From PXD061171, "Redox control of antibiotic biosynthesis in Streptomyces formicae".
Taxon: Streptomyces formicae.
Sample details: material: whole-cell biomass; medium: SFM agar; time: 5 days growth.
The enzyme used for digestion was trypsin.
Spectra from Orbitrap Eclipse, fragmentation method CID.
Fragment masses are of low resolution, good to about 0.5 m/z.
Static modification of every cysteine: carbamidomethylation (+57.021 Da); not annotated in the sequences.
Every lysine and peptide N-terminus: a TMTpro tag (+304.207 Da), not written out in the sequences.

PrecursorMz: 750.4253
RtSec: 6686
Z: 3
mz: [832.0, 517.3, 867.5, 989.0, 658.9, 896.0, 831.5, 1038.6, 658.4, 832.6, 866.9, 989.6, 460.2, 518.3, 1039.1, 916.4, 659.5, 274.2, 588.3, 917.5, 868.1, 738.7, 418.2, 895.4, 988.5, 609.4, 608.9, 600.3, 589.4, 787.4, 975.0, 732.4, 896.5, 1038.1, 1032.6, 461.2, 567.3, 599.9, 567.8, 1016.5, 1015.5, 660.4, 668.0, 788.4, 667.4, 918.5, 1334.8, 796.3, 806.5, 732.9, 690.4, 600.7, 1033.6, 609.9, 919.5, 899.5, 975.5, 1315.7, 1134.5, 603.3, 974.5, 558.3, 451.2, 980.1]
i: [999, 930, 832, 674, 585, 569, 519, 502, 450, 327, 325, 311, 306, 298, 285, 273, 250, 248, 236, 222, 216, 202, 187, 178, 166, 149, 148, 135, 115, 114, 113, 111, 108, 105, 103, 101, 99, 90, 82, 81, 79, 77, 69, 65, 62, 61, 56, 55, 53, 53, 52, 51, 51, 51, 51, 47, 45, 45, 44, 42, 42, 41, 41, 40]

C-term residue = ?
R (arginine).

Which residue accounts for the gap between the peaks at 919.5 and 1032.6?
The difference is 113.1, which corresponds to leucine or isoleucine (L/I), residue mass 113.1.

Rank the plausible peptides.
1. LPSGFLLTTVEQAAGWVR, firm

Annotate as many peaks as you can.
[(274.2, "y2 +VR"), (460.2, "y3 +W"), (517.3, "y4 +G"), (588.3, "y5 +A"), (787.4, "y7 +QA"), (916.4, "y8 +E"), (1015.5, "y9 +V"), (609.4, "y11++ +TT"), (418.2, "b1 +L"), (806.5, "b5"), (919.5, "b6 +L"), (1032.6, "b7 +L"), (567.3, "b8++ +T"), (667.4, "b10++ +TV"), (732.4, "b11++ +E"), (832.0, "b13++ +QA"), (867.5, "b14++ +A"), (896.0, "b15++ +G"), (989.0, "b16++ +W"), (1038.6, "b17++ +V"), (600.3, "y11-H2O++"), (608.9, "b9-H2O++"), (1315.7, "b10-H2O"), (658.4, "b10-H2O++"), (461.2, "y3 isotope"), (518.3, "y4 isotope"), (589.4, "y5 isotope"), (1033.6, "b7 isotope")]

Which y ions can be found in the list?
y2, y3, y4, y5, y7, y8, y9 and y11.

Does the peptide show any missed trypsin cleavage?
Missed cleavages: none.

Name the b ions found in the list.
b1, b5, b6, b7, b8, b10, b11, b13, b14, b15, b16 and b17.